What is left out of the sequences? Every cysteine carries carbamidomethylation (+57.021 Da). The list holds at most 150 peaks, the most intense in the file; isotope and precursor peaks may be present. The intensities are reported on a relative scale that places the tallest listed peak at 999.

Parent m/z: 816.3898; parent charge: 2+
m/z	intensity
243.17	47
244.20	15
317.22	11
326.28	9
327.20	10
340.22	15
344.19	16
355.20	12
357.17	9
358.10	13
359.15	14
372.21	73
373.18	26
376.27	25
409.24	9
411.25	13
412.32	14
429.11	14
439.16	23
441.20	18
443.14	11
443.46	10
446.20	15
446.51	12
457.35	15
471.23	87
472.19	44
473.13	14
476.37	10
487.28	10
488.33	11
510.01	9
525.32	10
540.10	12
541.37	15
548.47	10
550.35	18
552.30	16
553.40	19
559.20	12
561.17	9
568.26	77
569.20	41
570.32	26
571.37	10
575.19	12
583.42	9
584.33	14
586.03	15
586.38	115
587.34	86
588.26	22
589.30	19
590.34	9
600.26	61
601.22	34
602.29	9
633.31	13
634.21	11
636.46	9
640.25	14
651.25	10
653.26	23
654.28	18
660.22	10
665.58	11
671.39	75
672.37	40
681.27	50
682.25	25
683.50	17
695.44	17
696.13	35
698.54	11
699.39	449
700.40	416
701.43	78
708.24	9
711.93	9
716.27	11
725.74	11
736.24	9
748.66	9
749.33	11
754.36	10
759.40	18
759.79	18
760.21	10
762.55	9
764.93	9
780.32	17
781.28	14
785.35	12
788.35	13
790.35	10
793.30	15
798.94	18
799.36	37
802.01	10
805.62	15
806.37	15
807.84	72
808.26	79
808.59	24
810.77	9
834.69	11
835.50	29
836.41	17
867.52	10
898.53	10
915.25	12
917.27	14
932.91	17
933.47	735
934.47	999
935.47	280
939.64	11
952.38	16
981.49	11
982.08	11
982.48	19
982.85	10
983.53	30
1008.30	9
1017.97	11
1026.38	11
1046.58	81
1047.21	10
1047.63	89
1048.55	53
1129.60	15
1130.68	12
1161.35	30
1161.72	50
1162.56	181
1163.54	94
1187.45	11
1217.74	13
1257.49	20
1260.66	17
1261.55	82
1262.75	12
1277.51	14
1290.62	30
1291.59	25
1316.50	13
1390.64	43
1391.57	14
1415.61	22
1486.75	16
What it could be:
1) LEEVDIPTCEEVAK [0.99]
Elemental formula: C69H114N16O27S
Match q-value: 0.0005
Taxon: Prymnesium parvum
Peak annotations: 933.47 [y_8] | 1046.58 [y_9 +I] | 1161.72 [y_10 +D] | 243.17 [b_2 +LE] | 372.21 [b_3 +E] | 471.23 [b_4 +V] | 586.38 [b_5 +D] | 699.39 [b_6 +I] | 568.26 [b_5-H2O] | 681.27 [b_6-H2O] | 671.39 [a_6] | 373.18 [b_3 iso1] | 682.25 [b_6-H2O iso1]

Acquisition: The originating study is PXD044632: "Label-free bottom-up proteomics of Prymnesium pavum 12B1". Sample: Prymnesium parvum. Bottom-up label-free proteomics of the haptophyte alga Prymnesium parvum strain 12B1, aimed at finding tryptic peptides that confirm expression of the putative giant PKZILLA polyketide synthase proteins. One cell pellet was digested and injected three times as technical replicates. Experimental condition: strain: 12B1; material: lyophilized cell pellet; extract: tryptic peptides (urea/SDS lysate). Proteins were proteolysed with trypsin. Mass spectrometer Orbitrap Fusion, fragmentation CID. Fragment m/z values are accurate only to about 0.5.